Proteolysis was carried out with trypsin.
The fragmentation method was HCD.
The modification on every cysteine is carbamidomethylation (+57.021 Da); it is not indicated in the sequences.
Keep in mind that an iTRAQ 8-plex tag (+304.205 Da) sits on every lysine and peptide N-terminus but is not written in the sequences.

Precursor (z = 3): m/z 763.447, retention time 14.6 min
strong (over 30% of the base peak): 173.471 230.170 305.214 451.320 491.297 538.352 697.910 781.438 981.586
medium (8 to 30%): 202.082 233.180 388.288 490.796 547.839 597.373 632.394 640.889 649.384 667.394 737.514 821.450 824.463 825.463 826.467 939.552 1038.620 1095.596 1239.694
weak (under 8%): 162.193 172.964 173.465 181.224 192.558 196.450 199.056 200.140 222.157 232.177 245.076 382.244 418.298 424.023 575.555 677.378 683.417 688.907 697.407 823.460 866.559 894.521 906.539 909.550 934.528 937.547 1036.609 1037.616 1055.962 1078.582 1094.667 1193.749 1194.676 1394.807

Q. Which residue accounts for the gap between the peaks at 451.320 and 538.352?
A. Gap 87.032: serine (S), residue mass 87.032.

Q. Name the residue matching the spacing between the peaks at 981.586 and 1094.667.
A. For a gap of 113.081, the match is leucine or isoleucine (L/I), with residue mass 113.084.

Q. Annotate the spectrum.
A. 451.320 [y1 +K] | 538.352 [y2 +S] | 667.394 [y3 +E] | 781.438 [y4 +N] | 894.521 [y5 +I] | 1095.596 [y7 +SN] | 1194.676 [y8 +V] | 737.514 [b1 +K] | 866.559 [b2 +E] | 981.586 [b3 +D] | 491.297 [b3++] | 1094.667 [b4 +I] | 547.839 [b4++] | 1193.749 [b5 +V] | 597.373 [b5++] | 640.889 [b6++ +S] | 1394.807 [b7 +N] | 697.910 [b7++] | 649.384 [y3-H2O] | 688.907 [b7-H2O++] | 202.082 [int SN] | 245.076 [int ED] | 305.214 [cleaved tag]

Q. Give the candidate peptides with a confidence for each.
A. KEDIVSNINESK
P(correct): 99%

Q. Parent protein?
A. RNA polymerase II transcriptional coactivator SUB1 (SUB1, P54000), residues 253 to 264.

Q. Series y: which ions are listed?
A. y1, y2, y3, y4, y5, y7 and y8.

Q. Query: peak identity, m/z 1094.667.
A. The ion at m/z 1094.667 is b4, corresponding to the first 4 residues (KEDI), charge 1+.

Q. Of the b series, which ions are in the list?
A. b1, b2, b3, b4, b5, b6 and b7.